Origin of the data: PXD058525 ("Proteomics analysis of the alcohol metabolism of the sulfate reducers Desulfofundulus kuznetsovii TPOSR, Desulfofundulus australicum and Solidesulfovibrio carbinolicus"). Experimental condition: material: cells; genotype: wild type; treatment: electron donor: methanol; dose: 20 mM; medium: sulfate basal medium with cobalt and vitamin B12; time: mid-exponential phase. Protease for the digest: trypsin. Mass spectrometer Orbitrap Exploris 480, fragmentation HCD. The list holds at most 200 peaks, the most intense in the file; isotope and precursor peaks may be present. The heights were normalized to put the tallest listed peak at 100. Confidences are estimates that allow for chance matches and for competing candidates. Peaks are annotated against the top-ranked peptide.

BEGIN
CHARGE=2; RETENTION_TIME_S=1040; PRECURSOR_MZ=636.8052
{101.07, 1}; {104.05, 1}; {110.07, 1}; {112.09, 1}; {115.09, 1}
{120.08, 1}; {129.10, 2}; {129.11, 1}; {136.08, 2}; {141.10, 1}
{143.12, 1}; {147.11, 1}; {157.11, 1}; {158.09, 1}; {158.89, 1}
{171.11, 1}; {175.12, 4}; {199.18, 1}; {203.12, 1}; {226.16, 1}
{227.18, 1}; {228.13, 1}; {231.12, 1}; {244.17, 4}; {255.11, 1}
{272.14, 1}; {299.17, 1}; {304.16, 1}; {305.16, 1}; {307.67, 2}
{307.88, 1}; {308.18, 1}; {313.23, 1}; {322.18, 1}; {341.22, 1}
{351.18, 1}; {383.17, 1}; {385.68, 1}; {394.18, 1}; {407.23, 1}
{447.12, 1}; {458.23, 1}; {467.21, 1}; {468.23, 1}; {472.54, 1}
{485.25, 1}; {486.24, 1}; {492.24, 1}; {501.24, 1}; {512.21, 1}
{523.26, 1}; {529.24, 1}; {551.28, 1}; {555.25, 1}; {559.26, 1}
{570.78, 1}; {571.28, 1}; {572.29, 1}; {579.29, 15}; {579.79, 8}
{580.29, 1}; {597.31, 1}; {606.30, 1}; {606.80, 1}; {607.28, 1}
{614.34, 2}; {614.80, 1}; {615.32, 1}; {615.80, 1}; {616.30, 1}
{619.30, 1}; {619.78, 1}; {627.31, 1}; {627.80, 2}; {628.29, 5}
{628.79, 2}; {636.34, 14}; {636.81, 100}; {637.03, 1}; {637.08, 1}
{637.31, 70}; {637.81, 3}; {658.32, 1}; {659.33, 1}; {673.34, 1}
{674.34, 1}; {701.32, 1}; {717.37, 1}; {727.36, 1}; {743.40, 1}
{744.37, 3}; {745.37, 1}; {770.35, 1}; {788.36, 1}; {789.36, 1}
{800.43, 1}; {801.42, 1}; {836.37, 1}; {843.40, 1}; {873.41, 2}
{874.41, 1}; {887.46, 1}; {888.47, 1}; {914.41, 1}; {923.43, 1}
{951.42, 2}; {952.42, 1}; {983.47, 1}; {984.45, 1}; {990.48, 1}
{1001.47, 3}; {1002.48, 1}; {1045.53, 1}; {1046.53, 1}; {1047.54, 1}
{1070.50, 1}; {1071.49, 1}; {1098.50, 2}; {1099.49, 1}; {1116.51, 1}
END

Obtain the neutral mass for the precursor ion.
1271.596 Da = 2 × (m/z − 1.00728).

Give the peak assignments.
101.07 (Imm-Q), 112.09 (Imm-R-NH3), 120.08 (Imm-F), 129.11 (Imm-R), 136.08 (Imm-Y), 157.11 (y1-H2O), 158.09 (y1-NH3), 175.12 (y1), 255.11 (b2-NH3), 272.14 (b2), 305.16 (y2-NH3), 322.18 (y2), 383.17 (b3-NH3), 385.68 (b7-H2O++), 467.21 (b8-H2O++), 468.23 (y3-NH3), 485.25 (y3), 492.24 (y8-H2O++), 501.24 (y8++), 512.21 (b4-NH3), 529.24 (b4), 555.25 (y4-NH3), 570.78 (y9-NH3++), 571.28 (y9-NH3++ iso1), 572.29 (y4), 579.29 (y9++), 579.79 (y9++ iso1), 580.29 (y9++ iso2), 627.80 (precursor-H2O++), 628.29 (precursor-NH3++), 628.79 (precursor-NH3++ iso1), 636.81 (precursor++), 637.31 (precursor++ iso1), 637.81 (precursor++ iso2), 673.34 (y5), 674.34 (y5 iso1), 701.32 (b6), 744.37 (y6), 745.37 (y6 iso1), 770.35 (b7-H2O), 788.36 (b7), 873.41 (y7), 874.41 (y7 iso1), 923.43 (a8), 951.42 (b8), 952.42 (b8 iso1), 983.47 (y8-H2O), 984.45 (y8-NH3), 1001.47 (y8), 1002.48 (y8 iso1), 1098.50 (b9), 1099.49 (b9 iso1)

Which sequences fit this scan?
  DRQEATSYFR (prob. 0.99)